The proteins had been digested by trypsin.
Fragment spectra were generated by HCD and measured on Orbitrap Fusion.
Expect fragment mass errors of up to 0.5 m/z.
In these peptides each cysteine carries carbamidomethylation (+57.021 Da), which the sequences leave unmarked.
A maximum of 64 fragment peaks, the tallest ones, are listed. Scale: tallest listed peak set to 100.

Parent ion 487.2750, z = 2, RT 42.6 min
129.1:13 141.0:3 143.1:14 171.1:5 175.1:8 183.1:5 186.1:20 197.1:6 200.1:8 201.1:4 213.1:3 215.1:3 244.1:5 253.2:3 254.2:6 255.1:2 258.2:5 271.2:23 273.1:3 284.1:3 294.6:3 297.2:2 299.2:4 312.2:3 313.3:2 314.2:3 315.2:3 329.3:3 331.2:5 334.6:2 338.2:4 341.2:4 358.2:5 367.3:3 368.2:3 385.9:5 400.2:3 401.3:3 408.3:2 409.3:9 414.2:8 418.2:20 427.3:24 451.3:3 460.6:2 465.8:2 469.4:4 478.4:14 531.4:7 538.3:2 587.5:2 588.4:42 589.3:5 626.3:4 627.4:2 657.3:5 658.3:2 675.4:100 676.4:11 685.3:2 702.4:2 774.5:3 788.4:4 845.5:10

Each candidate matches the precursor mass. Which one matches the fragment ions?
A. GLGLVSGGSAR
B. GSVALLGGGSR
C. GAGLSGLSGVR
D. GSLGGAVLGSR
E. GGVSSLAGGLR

Best fit: C
Matched b and y ions per candidate: 3 for A, 3 for B, 14 for C, 5 for D and 1 for E.

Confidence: confident, 99%
Assignments: y1 175.1, y3 331.2, y4 418.2, y5 531.4, y6 588.4, y7 675.4, y8 788.4, y9 845.5, b2 129.1, b3 186.1, b4 299.2, y3-NH3 314.2, y4-H2O 400.2, y4-NH3 401.3, y7-H2O 657.3, y9-H2O++ 414.2, b7-H2O 538.3, a4 271.2, a5 358.2, p-H2O++ 478.4, y6 iso1 589.3, y7 iso1 676.4